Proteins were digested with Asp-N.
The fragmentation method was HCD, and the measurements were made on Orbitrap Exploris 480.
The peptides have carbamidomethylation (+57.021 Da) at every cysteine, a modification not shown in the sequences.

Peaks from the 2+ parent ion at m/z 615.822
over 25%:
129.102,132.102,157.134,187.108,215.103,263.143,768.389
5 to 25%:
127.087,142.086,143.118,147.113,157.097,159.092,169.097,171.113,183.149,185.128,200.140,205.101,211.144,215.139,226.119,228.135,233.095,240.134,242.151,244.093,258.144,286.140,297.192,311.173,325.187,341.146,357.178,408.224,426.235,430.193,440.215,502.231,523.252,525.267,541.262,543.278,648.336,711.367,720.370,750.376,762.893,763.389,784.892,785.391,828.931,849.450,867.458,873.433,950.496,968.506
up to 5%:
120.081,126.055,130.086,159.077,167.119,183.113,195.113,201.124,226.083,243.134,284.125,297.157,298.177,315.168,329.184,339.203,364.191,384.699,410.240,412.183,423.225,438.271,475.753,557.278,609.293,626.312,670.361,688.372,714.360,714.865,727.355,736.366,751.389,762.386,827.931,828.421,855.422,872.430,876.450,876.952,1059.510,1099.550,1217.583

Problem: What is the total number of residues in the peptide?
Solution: Number of residues: 13.

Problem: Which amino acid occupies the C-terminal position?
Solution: Leucine or isoleucine, written L/I.

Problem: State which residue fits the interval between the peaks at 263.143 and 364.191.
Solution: A gap of 101.048 fits threonine (T), residue mass 101.048.

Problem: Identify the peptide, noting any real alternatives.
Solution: IGASVDPAGVTMI (99%)

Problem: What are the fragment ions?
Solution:
132.102 → y1
263.143 → y2
364.191 → y3
688.372 → y7
171.113 → b2
242.151 → b3
329.184 → b4
543.278 → b6
711.367 → b8
768.389 → b9
867.458 → b10
968.506 → b11
1099.550 → b12
670.361 → y7-H2O
785.391 → y8-H2O
311.173 → b4-H2O
410.240 → b5-H2O
525.267 → b6-H2O
750.376 → b9-H2O
849.450 → b10-H2O
950.496 → b11-H2O
143.118 → a2
226.119 → internal PAG
228.135 → internal AGV
240.134 → internal ASV-H2O
258.144 → internal ASV
284.125 → internal DPA
315.168 → internal GASV
325.187 → internal PAGV
341.146 → internal DPAG
426.235 → internal PAGVT
557.278 → internal PAGVTM

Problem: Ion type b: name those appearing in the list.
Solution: b2, b3, b4, b6, b8, b9, b10, b11 and b12.

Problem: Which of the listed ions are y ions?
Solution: y1, y2, y3 and y7.

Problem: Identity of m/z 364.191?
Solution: That's y3 at m/z 364.191, in other words the last 3 residues (TMI), charge 1+.